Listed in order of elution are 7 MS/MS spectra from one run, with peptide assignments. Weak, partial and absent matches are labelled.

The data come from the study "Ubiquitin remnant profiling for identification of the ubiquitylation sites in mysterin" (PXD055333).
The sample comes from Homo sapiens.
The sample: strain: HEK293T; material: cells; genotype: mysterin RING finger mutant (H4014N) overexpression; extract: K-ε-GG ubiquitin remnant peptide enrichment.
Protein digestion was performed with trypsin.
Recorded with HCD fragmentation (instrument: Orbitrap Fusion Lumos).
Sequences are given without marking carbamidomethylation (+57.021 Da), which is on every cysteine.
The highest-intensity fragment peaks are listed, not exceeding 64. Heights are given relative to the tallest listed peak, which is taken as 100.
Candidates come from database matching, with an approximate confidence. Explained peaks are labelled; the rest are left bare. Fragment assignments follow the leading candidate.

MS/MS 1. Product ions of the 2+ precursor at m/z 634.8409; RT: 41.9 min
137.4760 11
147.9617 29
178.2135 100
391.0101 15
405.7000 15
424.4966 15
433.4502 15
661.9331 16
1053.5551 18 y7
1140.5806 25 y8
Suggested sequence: KSDFFINK[GG]R
How sure: 0.90
Also possible: -

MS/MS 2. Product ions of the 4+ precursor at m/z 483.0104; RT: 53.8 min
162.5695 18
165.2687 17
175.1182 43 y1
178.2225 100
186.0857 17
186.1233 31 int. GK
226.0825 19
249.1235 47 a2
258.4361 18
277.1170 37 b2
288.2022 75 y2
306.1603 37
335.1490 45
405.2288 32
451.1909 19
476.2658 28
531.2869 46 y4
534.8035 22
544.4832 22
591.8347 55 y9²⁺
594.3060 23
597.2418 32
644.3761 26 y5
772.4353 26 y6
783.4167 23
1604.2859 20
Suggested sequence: FEEGVGKPAK[GG]QLQDLR
How sure: 0.65
Also possible: FEEGVGK[GG]PAKQLQDLR 0.20
Positional isomers that this scan does not fully resolve.

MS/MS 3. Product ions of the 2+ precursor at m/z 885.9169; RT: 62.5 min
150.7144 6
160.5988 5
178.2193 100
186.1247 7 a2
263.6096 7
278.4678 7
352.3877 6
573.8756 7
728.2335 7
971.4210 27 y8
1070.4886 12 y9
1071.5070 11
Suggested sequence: NVMNK[GG]VSEMSSFQR
How sure: 0.60
Also possible: -

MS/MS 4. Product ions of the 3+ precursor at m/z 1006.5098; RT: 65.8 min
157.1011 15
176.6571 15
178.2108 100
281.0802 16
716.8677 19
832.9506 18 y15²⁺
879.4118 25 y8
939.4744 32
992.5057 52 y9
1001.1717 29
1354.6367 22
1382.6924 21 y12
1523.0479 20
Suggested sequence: TTWVTK[GG]HAAENPGKYNILGTNTIMDK
How sure: 0.45
Also possible: TTWVTKHAAENPGK[GG]YNILGTNTIMDK 0.15
Positional isomers that this scan does not fully resolve.

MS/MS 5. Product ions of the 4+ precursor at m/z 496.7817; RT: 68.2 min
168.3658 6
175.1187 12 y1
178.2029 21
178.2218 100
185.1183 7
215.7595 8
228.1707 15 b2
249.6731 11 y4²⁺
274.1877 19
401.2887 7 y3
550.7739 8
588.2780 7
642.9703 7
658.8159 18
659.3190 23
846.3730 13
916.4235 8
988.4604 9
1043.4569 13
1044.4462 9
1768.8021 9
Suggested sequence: VKPPK[GG]YLLDSCAPLLR
How sure: 0.85
Also possible: VK[GG]PPKYLLDSCAPLLR 0.05
Positional isomers that this scan does not fully resolve.

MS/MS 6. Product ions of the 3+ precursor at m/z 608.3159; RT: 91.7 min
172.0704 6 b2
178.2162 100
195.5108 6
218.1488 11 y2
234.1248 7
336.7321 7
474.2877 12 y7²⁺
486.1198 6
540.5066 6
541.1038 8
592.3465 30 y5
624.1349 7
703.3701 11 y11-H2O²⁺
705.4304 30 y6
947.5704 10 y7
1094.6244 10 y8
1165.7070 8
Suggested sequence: NGDLEEAFK[GG]LFNLAK
How sure: 0.90
Also possible: -

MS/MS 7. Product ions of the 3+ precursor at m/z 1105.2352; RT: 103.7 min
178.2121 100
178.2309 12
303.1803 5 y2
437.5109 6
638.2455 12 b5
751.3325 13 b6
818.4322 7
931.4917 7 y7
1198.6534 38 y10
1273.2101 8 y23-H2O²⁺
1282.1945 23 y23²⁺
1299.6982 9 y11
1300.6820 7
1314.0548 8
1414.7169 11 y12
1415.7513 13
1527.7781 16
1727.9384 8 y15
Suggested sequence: FMCAQLPNPVLDSISIIDTPGILSGEK[GG]QR
How sure: 0.90
Also possible: -